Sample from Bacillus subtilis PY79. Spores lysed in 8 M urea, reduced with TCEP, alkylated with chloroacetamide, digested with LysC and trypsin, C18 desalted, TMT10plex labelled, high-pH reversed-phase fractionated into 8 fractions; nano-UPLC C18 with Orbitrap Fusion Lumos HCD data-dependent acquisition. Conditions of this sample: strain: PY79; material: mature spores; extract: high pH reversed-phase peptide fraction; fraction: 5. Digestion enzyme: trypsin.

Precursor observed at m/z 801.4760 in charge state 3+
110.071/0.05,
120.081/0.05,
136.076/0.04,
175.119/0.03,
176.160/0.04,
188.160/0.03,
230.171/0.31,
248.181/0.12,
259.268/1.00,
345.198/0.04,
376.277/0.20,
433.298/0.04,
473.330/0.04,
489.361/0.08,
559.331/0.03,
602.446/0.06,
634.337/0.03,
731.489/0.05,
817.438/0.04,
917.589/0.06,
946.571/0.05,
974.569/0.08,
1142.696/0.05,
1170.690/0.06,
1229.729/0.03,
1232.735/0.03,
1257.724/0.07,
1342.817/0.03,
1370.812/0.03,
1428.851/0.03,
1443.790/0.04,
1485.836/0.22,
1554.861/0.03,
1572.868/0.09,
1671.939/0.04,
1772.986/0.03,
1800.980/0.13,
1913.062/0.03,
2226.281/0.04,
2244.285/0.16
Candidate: (tmt)-DTGNK(tmt)PVSLDSVELIK(tmt)
Confidence: firm, 99%
Molecular formula: C98[13C]12H187N22[15N]3O33
Precursor mass error: +1.0 ppm
Bonds covered: 11 of 15
Protein match: General stress protein Ctc (ctc, P14194)
Species: Bacillus subtilis
Order not shown by the fragments: T2-K5, P6-V7
Interpreted peaks:
230.171,cleaved tag
345.198,b1
376.277,y1
489.361,y2
602.446,y3
731.489,y4
917.589,y6
946.571,a5
974.569,b5
1142.696,a7
1170.690,b7
1229.729,a8
1232.735,y9
1257.724,b8
1342.817,a9
1370.812,b9
1428.851,y11
1485.836,b10
1554.861,b11-H2O
1572.868,b11
1671.939,b12
1772.986,a13
1800.980,b13